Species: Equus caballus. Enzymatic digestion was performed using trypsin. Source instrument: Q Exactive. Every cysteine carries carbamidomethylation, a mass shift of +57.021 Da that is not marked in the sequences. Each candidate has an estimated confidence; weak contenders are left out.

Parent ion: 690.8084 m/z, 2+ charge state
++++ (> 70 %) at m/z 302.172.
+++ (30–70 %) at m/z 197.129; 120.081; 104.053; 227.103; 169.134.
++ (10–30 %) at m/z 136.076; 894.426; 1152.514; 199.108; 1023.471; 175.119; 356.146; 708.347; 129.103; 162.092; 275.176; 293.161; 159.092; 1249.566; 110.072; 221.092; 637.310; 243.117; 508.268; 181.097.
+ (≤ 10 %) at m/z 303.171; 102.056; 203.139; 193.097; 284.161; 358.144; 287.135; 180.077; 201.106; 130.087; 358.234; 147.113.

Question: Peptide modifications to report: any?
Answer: No, there is none to report.

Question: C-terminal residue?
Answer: Arginine (R)

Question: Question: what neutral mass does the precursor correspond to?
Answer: 1379.602 Da, which is the difference m/z − 1.00728 multiplied by 2.

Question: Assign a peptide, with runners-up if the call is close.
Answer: MPEEWAEWFR
Probability: 99%

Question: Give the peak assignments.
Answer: 120.081 is F immonium; 104.053 is M immonium; 894.426 is y6; 1152.514 is y8; 1023.471 is y7; 175.119 is y1; 356.146 is internal PEE; 708.347 is y5; 159.092 is W immonium; 1249.566 is y9; 637.310 is y4; 508.268 is y3; 102.056 is E immonium; 358.144 is b3; 201.106 is a2

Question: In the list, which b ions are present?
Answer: b3.